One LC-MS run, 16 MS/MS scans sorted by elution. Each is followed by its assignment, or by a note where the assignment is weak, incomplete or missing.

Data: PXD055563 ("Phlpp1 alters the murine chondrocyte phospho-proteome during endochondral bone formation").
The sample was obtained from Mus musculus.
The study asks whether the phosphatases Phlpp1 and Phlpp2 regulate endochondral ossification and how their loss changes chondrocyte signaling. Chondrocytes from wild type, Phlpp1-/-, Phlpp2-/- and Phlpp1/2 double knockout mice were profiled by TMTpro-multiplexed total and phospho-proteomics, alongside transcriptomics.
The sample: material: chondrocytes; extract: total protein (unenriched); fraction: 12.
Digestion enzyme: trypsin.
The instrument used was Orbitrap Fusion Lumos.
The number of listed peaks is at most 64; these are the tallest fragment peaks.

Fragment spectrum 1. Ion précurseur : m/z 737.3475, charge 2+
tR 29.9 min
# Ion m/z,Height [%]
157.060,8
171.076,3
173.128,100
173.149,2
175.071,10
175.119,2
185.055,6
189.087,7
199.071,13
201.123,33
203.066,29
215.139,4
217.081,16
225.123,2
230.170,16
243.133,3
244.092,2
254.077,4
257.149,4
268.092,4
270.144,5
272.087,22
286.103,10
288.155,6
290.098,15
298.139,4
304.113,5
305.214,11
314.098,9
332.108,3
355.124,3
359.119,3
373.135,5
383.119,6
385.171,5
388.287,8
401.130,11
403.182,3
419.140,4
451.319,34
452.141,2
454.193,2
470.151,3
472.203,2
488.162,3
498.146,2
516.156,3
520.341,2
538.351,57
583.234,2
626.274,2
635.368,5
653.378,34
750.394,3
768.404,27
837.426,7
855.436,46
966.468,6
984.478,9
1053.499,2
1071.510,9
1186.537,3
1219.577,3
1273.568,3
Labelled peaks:
y1 +K(+304.21): 451.319
y2 +S: 538.351
y3 +D: 653.378
y4 +D: 768.404
y5 +S: 855.436
y6 +E: 984.478
y7 +S: 1071.510
y8 +D: 1186.537
y9 +S: 1273.568
b2 +SL: 201.123
b3 +S: 288.155
b4 +D: 403.182
y2-H2O: 520.341
y3-H2O: 635.368
y4-H2O: 750.394
y5-H2O: 837.426
y6-H2O: 966.468
y7-H2O: 1053.499
b3-H2O: 270.144
b4-H2O: 385.171
b5-H2O: 472.203
a2: 173.128
int(SD-CO): 175.071
int(SD-H2O): 185.055
int(SE-CO): 189.087
int(SE-H2O): 199.071
int(SD): 203.066
int(SE): 217.081
int(SDS-H2O): 272.087
int(SES-H2O): 286.103
int(SDS): 290.098
int(SES): 304.113
int(DSE-H2O): 314.098
int(DSE): 332.108
int(SDSE): 419.140
cleaved tag: 305.214
Best candidate: SLSDSESDDSK(+304.21)
Probability correct: 99%

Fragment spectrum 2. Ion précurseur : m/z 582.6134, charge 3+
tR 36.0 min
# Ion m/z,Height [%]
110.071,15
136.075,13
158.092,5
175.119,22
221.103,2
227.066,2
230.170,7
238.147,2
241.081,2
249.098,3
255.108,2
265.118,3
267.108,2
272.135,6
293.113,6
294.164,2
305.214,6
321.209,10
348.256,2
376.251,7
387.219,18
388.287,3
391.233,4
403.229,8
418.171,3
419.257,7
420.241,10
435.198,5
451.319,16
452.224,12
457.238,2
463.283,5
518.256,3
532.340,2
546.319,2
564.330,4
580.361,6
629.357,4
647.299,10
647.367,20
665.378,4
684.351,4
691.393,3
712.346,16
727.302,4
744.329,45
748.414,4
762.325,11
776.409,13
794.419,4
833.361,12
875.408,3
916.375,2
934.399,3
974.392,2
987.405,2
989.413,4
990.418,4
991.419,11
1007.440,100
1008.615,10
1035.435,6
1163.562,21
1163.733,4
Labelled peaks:
y1 +R: 175.119
y3 +VE: 403.229
y4 +D: 518.256
y5 +E: 647.299
y6 +N(+0.98): 762.325
y7 +A: 833.361
b1 +(+304.21)-N: 419.257
b2 +I: 532.340
b3 +D: 647.367
b4 +E: 776.409
b5^2+ +H: 457.238
y1-NH3: 158.092
b3-H2O: 629.357
a4: 748.414
immonium H: 110.071
cleaved tag: 305.214
Best candidate: (+304.21)-NIDEHAN(+0.98)EDVER
Probability correct: 99%

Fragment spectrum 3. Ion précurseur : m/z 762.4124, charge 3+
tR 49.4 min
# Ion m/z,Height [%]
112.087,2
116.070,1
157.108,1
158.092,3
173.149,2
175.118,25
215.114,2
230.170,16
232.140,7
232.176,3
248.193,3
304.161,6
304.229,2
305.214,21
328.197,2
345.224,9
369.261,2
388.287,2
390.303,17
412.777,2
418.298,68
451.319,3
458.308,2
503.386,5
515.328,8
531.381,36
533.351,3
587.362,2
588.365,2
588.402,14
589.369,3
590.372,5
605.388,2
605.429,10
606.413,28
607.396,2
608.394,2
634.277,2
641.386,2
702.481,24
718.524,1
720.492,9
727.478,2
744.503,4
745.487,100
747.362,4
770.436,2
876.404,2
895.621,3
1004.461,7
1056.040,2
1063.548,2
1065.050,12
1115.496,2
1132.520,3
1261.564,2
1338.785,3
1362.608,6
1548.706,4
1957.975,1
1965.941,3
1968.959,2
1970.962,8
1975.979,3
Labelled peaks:
y1 +R: 175.118
y2 +E: 304.161
y5 +SNE: 634.277
y6 +L: 747.362
y7 +E: 876.404
y9 +GA: 1004.461
y10 +Q: 1132.520
y11 +E: 1261.564
y12 +T: 1362.608
y14 +SV: 1548.706
b1^2+ +(+304.21)-K(+304.21): 369.261
b2^2+ +S: 412.777
b6^2+: 641.386
b7 +G: 1338.785
y1-H2O: 157.108
y1-NH3: 158.092
y10-NH3: 1115.496
a3: 895.621
immonium R-NH3: 112.087
cleaved tag: 305.214
Best candidate: (+304.21)-K(+304.21)SVTEQGAELSNEER
Probability correct: 90%

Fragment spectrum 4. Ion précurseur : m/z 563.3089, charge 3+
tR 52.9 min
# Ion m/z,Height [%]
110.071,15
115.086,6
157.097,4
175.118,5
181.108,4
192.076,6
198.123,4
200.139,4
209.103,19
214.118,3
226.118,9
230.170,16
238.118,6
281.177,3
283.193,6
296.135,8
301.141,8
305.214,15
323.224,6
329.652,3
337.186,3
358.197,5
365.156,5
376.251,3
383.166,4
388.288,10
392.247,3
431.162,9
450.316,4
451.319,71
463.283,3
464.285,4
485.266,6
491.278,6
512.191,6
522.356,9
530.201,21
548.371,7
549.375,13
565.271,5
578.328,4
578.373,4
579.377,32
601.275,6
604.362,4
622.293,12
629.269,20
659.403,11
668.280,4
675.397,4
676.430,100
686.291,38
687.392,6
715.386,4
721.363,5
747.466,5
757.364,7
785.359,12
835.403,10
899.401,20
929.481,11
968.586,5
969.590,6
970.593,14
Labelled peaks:
y1 +K(+304.21): 451.319
y2 +Q: 579.377
y3 +P: 676.430
b2 +AH: 209.103
b3 +S: 296.135
b4 +S: 383.166
b5 +M(+15.99): 530.201
b6 +V: 629.269
b7 +G: 686.291
b8 +V: 785.359
b9 +N: 899.401
y3-NH3: 659.403
b4-H2O: 365.156
b5-H2O: 512.191
b6-CH4SO: 565.271
b7-CH4SO: 622.293
b7-H2O: 668.280
b8-CH4SO: 721.363
b9-CH4SO: 835.403
a2: 181.108
a6: 601.275
a8: 757.364
int(VG): 157.097
int(PQ-CO): 198.123
int(VN): 214.118
int(PQ): 226.118
immonium H: 110.071
cleaved tag: 305.214
Best candidate: AHSSM(+15.99)VGVNLPQK(+304.21)
Probability correct: 99%

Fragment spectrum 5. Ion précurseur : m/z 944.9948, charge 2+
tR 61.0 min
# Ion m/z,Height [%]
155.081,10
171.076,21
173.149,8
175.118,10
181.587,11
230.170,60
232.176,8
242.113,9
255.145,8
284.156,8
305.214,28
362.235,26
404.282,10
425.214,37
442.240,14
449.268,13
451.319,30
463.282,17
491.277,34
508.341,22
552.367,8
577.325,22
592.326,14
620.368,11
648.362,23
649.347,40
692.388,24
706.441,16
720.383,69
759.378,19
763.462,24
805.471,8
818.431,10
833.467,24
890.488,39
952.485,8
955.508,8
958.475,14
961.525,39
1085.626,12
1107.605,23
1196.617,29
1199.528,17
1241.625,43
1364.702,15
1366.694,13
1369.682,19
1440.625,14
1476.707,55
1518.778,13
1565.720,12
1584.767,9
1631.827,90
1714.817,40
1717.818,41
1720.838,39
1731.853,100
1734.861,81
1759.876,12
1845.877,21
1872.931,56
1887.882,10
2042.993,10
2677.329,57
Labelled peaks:
y1 +R: 175.118
y4 +P(+15.99)GP: 442.240
y7 +P(+15.99)GF: 759.378
y10 +AGA: 958.475
y13 +P(+15.99)GI: 1241.625
y15 +GA: 1369.682
b1 +(+304.21)-G: 362.235
b2 +S: 449.268
b4 +AG: 577.325
b5 +A: 648.362
b7 +P(+15.99)G: 818.431
y2-NH3: 255.145
y4-NH3: 425.214
a5: 620.368
cleaved tag: 305.214
Best candidate: (+304.21)-GSAGAP(+15.99)GIAGAP(+15.99)GFP(+15.99)GPR
Probability correct: 70%

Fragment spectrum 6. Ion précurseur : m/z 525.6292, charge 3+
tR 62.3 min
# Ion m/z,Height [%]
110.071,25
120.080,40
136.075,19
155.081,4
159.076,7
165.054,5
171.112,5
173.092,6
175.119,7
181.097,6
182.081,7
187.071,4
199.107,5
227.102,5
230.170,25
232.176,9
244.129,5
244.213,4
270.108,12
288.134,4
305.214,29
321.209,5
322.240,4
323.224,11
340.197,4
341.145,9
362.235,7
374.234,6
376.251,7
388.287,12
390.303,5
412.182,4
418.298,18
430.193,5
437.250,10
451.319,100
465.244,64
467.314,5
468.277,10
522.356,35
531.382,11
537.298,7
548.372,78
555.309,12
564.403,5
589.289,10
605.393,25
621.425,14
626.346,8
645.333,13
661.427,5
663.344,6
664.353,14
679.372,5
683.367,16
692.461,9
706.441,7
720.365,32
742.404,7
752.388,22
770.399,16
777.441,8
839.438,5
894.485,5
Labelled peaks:
y1 +K(+304.21): 451.319
y2 +P: 548.372
y3 +G: 605.393
y4 +T: 706.441
b1 +(+304.21)-C(+57.02): 465.244
b3 +PT: 663.344
b4 +G: 720.365
b3-H2O: 645.333
a1: 437.250
int(GP): 155.081
int(TG): 159.076
int(PT-CO): 171.112
int(PT-H2O): 181.097
int(PT): 199.107
immonium F: 120.080
cleaved tag: 305.214
b3 iso1: 664.353
Best candidate: (+304.21)-C(+57.02)PTGFTGPK(+304.21) as its M+2 isotope
Probability correct: 99%

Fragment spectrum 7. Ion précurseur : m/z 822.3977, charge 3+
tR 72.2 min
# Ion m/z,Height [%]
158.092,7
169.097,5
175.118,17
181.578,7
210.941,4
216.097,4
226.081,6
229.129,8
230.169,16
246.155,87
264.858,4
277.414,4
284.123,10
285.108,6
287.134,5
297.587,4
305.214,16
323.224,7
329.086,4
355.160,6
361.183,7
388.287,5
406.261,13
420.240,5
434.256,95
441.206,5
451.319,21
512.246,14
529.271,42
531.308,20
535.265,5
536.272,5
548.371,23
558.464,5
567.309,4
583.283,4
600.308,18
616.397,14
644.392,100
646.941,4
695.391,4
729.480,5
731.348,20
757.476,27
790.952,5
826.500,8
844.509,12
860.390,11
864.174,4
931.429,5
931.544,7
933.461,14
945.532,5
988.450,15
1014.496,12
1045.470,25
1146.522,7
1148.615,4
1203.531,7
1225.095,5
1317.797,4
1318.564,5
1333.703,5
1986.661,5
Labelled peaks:
y1 +R: 175.118
y2 +A: 246.155
y3 +D: 361.183
y5 +PA: 529.271
y6 +A: 600.308
y7 +M: 731.348
y8 +E: 860.390
y9 +A: 931.429
y10 +G: 988.450
y11 +G: 1045.470
y12 +T: 1146.522
y13 +G: 1203.531
y14 +N(+0.98): 1318.564
b1 +(+304.21)-E: 434.256
b2 +P: 531.308
b3 +L: 644.392
b4 +L: 757.476
b5 +S: 844.509
b6 +S: 931.544
y1-NH3: 158.092
y2-NH3: 229.129
y5-NH3: 512.246
y6-NH3: 583.283
b5-H2O: 826.500
a1: 406.261
a3: 616.397
a4: 729.480
int(AP): 169.097
int(GTG): 216.097
int(PAD): 284.123
int(TGGA): 287.134
int(APAD): 355.160
cleaved tag: 305.214
Best candidate: (+304.21)-EPLLSSSEN(+0.98)GTGGAEMAPADAR
Probability correct: 90%

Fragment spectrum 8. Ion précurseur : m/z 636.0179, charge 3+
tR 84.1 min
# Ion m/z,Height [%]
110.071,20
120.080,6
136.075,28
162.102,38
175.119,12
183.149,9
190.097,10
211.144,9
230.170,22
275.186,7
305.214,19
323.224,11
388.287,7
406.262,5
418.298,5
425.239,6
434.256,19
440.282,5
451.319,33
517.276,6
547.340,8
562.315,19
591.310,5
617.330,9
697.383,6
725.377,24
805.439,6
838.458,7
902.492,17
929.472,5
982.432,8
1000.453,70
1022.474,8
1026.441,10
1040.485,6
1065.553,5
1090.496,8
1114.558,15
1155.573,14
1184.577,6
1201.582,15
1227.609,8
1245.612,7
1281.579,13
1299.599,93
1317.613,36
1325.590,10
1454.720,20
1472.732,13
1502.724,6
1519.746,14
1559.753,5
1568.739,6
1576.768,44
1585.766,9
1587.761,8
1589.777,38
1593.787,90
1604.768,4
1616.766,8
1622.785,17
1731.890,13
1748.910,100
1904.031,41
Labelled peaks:
y1 +R: 175.119
y5: 591.310
y7 +TI: 805.439
y8 +P: 902.492
y9 +Y: 1065.553
b1 +(+304.21)-E: 434.256
b2 +Q: 562.315
b3 +Y: 725.377
b4 +I: 838.458
a1: 406.262
a3: 697.383
immonium Y: 136.075
cleaved tag: 305.214
Best candidate: (+304.21)-EQYIYPTIVSTER as its M+3 isotope
Probability correct: 80%

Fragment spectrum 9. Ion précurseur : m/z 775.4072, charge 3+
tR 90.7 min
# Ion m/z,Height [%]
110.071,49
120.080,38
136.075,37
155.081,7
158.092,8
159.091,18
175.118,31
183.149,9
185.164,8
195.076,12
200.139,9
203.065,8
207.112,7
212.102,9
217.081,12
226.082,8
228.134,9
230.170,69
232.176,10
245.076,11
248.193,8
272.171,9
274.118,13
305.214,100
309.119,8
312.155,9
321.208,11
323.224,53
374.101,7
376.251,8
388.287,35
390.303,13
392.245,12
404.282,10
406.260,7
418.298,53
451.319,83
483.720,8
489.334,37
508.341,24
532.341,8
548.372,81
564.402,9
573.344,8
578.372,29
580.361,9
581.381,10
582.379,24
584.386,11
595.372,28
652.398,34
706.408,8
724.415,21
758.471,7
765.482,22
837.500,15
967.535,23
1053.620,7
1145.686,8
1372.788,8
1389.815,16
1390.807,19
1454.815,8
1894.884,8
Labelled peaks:
y1 +K(+304.21): 451.319
y2 +G: 508.341
y3 +S: 595.372
y4 +E: 724.415
y5 +I: 837.500
b1 +(+304.21)-L: 418.298
b2 +A: 489.334
b3 +Y: 652.398
b4 +L: 765.482
b6 +SD: 967.535
y4-H2O: 706.408
a1: 390.303
immonium Y: 136.075
cleaved tag: 305.214
Best candidate: (+304.21)-LAYLSDEM(+15.99)NEIESGK(+304.21) as its M+1 isotope
Probability correct: 99%

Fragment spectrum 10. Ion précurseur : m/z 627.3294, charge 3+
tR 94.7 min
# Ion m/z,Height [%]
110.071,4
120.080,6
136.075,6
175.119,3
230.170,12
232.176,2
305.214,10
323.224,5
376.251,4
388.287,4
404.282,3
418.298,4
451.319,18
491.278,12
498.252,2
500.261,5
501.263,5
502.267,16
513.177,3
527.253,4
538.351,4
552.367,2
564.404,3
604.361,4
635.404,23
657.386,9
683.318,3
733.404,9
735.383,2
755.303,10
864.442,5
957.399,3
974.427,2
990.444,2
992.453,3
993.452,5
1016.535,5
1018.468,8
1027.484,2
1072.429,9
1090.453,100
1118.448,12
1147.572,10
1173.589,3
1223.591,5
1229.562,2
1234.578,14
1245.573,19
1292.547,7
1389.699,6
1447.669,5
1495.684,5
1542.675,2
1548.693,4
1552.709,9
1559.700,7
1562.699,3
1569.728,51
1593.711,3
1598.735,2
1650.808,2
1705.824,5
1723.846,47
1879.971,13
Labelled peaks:
y1 +K(+304.21): 451.319
y2 +S: 538.351
y3 +P: 635.404
y6 +PFD(+21.98): 1016.535
y7 +M: 1147.572
y9 +IE: 1389.699
b1 +(+304.21)-A: 376.251
b2 +D: 491.278
b3 +I: 604.361
b4 +E: 733.404
b5 +M: 864.442
b8 +PFD(+21.98): 1245.573
y6-NH3^2+: 500.261
parent: 1879.971
int(MPFD(+21.98)): 513.177
immonium F: 120.080
cleaved tag: 305.214
Best candidate: (+304.21)-ADIEMPFDPSK(+304.21) + a sodium ion in place of a proton (+21.982 Da) (site open)
Probability correct: 90%

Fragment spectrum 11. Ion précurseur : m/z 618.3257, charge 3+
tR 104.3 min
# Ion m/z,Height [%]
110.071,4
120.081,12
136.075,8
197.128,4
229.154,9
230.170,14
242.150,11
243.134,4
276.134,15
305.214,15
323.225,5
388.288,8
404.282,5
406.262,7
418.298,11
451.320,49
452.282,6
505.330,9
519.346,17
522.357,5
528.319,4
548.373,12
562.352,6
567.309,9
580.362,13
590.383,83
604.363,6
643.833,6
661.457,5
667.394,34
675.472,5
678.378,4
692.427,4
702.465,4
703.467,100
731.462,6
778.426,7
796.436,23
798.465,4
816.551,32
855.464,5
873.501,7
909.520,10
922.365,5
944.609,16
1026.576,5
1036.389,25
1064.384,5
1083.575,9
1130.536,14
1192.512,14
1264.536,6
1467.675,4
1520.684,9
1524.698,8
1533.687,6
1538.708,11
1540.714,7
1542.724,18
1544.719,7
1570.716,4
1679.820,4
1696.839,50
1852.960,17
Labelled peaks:
y1 +K(+304.21): 451.320
y2 +P: 548.373
y3 +L: 661.457
y4 +D(+21.98): 798.465
y6 +LD: 1026.576
y8^2+ +ME: 643.833
b1 +(+304.21)-F: 452.282
b2 +D: 567.309
b7: 1192.512
parent: 1852.960
immonium F: 120.081
cleaved tag: 305.214
Best candidate: (+304.21)-FDMELDDLPK(+304.21) + a sodium ion in place of a proton (+21.982 Da) (site open)
Probability correct: 40%

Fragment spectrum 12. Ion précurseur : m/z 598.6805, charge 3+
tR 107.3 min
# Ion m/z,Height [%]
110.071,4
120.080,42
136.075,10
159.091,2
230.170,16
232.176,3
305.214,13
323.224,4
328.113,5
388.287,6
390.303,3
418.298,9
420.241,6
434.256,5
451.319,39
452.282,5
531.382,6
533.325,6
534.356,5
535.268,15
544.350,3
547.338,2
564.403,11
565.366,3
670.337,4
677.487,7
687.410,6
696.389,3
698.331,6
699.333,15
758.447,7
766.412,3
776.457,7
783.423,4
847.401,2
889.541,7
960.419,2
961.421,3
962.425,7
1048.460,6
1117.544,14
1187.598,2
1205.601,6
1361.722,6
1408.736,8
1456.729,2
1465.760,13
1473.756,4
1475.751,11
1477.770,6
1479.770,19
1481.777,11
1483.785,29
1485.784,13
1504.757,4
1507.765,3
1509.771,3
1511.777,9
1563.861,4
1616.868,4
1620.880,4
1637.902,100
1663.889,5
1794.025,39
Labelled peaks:
y1 +K(+304.21): 451.319
y2 +L: 564.403
y3 +L: 677.487
b1 +(+304.21)-F: 452.282
b2 +L: 565.366
b7: 1117.544
parent: 1794.025
immonium F: 120.080
cleaved tag: 305.214
Best candidate: (+304.21)-FLQASEDLLK(+304.21) with a sodium ion in place of a proton (+21.982 Da) (unlocalised)
Probability correct: 90%

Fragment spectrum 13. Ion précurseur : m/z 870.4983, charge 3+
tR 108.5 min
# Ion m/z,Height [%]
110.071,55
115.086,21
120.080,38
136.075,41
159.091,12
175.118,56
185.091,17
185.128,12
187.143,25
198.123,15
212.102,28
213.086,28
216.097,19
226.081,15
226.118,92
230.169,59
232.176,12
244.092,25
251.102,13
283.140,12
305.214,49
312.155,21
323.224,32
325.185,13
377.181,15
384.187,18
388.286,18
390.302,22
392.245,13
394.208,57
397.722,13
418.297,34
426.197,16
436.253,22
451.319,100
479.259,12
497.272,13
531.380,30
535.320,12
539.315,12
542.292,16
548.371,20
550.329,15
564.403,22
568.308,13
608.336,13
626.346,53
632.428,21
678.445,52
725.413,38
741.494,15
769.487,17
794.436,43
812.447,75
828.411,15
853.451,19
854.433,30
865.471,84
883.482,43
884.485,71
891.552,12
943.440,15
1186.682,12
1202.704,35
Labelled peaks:
y1 +K(+304.21): 451.319
y2 +L: 564.403
y3 +N: 678.445
y5 +NV: 891.552
y8 +PDV: 1202.704
b1 +(+304.21)-S: 392.245
b2 +F: 539.315
b3 +S: 626.346
b4 +V: 725.413
b5 +S: 812.447
b6 +A: 883.482
b3-H2O: 608.336
b5-H2O: 794.436
b6-H2O: 865.471
int(PDV): 312.155
int(PQV): 325.185
int(SAPQ): 384.187
int(PDVN): 426.197
immonium F: 120.080
cleaved tag: 305.214
Best candidate: (+304.21)-SFSVSAPQVSIPDVNVNLK(+304.21)
Probability correct: 99%

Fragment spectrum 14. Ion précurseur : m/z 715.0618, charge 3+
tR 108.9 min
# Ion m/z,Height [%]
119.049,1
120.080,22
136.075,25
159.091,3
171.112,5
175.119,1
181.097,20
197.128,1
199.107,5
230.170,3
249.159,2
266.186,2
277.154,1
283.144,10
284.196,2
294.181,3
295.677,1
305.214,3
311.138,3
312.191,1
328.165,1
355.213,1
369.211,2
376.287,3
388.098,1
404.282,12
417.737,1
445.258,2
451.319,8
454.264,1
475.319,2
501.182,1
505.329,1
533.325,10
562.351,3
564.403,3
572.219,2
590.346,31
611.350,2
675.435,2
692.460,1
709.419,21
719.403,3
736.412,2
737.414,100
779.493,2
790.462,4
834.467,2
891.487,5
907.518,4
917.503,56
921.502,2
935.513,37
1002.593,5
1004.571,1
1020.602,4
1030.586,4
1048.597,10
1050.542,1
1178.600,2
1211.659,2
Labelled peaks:
y1 +K(+304.21): 451.319
y2 +L: 564.403
y3 +Q: 692.460
y4 +S: 779.493
b2 +(+304.21)-GI: 475.319
b3 +S: 562.351
b4 +L: 675.435
b5 +N(+0.98): 790.462
b6 +M: 921.502
b7 +E: 1050.542
b8 +Q: 1178.600
immonium W: 159.091
cleaved tag: 305.214
Best candidate: (+304.21)-GISLN(+0.98)MEQWSQLK(+304.21)
Probability correct: 90%

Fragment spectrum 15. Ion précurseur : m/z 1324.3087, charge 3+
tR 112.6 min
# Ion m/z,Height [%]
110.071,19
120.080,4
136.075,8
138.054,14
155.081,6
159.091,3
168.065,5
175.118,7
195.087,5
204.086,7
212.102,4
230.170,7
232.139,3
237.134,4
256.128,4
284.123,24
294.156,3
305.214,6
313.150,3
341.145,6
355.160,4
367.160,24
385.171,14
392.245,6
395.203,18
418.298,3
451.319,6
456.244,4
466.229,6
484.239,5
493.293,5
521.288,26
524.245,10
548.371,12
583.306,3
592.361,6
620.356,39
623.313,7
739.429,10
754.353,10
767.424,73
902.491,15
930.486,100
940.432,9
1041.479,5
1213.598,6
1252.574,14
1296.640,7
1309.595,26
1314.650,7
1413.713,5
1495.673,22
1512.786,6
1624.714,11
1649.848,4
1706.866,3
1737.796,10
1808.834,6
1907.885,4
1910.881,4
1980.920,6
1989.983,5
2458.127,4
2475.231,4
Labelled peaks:
y1 +R: 175.118
y2 +G: 232.139
y3 +Y: 395.203
y4 +E: 524.245
y5 +V: 623.313
y6 +M: 754.353
y7 +W: 940.432
y8 +T: 1041.479
y10 +PN: 1252.574
y11 +G: 1309.595
y12 +W: 1495.673
y13 +E: 1624.714
y14 +L: 1737.796
y15 +A: 1808.834
y17 +AT: 1980.920
y22: 2458.127
b1 +(+304.21)-S: 392.245
b2 +E: 521.288
b3 +V: 620.356
b4 +F: 767.424
b5 +Y: 930.486
b8 +PGE: 1213.598
b9 +T: 1314.650
b10 +V: 1413.713
b11 +V: 1512.786
b12 +H: 1649.848
b13 +G: 1706.866
b16 +PGE: 1989.983
b21: 2475.231
b9-H2O: 1296.640
a2: 493.293
a3: 592.361
a4: 739.429
a5: 902.491
int(PG): 155.081
int(HG): 195.087
int(PN): 212.102
int(VH): 237.134
int(PGE): 284.123
int(VHG): 294.156
int(PNT): 313.150
int(GPGE): 341.145
int(PGEA): 355.160
int(PGET): 385.171
int(PGETV): 484.239
int(PGETVV): 583.306
immonium H: 110.071
immonium F: 120.080
immonium Y: 136.075
immonium W: 159.091
cleaved tag: 305.214
Best candidate: (+304.21)-SEVFYPGETVVHGPGEATALEWGPNTWMVEYGR as its M+1 isotope
Probability correct: 99%

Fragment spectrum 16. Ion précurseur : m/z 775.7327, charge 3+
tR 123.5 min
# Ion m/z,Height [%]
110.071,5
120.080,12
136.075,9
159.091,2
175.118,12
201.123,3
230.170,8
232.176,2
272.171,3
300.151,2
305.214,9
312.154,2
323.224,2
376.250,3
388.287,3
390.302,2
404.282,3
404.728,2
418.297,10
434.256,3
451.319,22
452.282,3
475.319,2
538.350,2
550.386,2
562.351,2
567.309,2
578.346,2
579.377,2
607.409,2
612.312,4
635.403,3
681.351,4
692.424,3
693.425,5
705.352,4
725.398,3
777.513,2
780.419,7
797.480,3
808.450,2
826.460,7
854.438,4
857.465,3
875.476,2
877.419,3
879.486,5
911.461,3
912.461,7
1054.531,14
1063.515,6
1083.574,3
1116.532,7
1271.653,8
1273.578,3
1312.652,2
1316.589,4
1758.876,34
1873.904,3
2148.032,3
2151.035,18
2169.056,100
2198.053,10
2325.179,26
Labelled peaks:
y1 +R: 175.118
y10: 1054.531
y18: 1758.876
y19 +D: 1873.904
b1 +(+304.21)-F: 452.282
b2 +D: 567.309
b4 +GG: 681.351
b5 +V: 780.419
b6 +V: 879.486
b10: 1271.653
y13-NH3: 1316.589
parent: 2325.179
immonium F: 120.080
immonium Y: 136.075
cleaved tag: 305.214
Best candidate: (+304.21)-FDGGVVIAADMLGSYGSLAR with a sodium ion in place of a proton (+21.982 Da) (unlocalised)
Probability correct: 40%